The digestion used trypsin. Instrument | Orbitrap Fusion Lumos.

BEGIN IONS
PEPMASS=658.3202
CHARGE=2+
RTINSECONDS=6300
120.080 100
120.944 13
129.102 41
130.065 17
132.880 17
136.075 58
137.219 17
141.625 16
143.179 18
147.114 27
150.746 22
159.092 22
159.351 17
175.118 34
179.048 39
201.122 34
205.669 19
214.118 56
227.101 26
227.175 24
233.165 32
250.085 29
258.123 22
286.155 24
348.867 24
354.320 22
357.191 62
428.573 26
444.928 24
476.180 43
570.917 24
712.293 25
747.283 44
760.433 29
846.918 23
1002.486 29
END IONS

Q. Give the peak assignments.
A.
179.048	y1
250.085	y2
476.180	y4
286.155	b2
357.191	b3
159.092	imm W

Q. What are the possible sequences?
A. VWAVLPSSPEAC[+57.0215]
Estimated confidence: 0.99
Competing matches: none close